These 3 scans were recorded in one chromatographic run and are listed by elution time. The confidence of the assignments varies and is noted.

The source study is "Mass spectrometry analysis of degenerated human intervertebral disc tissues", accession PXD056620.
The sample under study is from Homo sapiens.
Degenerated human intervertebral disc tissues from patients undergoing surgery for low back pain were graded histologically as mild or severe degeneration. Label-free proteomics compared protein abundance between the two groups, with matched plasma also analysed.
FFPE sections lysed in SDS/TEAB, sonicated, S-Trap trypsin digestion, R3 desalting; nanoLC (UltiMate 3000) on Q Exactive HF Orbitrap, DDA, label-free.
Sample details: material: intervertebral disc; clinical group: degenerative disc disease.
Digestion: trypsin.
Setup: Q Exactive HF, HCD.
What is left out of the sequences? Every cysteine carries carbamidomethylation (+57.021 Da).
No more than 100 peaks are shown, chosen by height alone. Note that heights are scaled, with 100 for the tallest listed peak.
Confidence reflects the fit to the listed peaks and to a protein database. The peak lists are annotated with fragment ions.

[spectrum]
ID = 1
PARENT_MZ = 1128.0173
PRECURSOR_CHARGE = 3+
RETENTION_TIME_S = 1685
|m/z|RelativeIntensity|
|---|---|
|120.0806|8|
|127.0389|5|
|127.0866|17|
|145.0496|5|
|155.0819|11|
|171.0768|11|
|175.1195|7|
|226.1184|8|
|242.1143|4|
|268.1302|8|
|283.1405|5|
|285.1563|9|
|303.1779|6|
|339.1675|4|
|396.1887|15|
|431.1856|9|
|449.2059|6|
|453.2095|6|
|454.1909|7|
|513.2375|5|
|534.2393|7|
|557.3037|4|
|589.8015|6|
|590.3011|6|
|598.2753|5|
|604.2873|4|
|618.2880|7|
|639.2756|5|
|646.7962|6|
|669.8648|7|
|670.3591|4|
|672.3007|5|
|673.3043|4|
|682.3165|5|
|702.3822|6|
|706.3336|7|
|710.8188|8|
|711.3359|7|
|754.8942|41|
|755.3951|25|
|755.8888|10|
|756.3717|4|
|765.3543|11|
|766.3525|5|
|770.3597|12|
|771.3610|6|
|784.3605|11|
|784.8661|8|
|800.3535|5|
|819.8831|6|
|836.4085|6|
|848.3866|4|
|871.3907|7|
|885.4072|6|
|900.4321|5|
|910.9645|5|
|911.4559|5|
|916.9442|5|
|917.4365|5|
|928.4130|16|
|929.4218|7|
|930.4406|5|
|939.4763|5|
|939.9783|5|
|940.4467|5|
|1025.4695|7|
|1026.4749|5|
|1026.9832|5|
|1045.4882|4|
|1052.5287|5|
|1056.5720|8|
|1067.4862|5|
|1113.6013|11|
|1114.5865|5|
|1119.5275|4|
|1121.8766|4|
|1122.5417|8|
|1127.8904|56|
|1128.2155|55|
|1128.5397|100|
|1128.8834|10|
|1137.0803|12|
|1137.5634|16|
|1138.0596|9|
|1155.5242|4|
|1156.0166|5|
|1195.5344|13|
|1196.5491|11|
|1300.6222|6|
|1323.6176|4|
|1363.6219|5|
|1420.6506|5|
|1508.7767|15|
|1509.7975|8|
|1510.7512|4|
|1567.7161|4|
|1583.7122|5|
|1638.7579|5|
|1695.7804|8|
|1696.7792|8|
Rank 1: no confident match

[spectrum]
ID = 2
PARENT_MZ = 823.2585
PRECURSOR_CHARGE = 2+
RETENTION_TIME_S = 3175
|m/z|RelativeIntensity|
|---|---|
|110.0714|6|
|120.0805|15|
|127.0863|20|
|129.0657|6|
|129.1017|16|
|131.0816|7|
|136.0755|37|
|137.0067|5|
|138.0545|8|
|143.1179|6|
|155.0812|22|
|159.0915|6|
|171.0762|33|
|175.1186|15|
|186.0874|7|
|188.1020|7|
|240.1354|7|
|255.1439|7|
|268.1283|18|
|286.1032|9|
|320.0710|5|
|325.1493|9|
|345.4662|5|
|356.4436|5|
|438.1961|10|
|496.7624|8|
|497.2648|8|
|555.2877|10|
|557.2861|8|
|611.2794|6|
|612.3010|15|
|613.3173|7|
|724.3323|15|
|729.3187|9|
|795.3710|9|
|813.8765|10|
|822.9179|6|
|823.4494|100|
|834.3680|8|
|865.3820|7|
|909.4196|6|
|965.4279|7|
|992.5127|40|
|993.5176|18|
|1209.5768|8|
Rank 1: not identified

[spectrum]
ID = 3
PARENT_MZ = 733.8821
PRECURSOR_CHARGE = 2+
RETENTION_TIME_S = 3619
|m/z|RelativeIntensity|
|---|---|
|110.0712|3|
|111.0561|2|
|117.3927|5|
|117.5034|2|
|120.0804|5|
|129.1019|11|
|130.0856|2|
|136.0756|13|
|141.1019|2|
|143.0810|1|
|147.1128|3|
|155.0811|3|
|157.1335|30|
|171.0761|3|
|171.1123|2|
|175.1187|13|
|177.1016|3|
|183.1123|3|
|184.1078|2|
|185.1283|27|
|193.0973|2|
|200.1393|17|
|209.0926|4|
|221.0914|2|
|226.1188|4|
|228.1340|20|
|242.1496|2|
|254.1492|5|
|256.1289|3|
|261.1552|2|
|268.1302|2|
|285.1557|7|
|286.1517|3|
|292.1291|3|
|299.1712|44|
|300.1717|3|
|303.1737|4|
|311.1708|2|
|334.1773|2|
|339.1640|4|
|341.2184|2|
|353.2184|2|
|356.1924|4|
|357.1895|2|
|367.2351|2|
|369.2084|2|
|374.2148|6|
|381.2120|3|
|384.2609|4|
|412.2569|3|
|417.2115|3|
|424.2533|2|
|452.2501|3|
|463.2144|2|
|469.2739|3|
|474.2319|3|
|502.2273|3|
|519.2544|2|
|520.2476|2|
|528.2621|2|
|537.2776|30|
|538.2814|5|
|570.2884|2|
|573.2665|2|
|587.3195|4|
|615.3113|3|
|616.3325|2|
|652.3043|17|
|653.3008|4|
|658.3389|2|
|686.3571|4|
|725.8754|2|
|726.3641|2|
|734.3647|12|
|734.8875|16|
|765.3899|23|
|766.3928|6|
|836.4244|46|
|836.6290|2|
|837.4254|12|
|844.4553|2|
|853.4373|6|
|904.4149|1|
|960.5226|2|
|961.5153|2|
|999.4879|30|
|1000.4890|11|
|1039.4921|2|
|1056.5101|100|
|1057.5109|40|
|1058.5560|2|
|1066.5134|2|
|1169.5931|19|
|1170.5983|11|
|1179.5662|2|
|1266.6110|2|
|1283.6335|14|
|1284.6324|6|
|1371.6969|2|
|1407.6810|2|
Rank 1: unidentified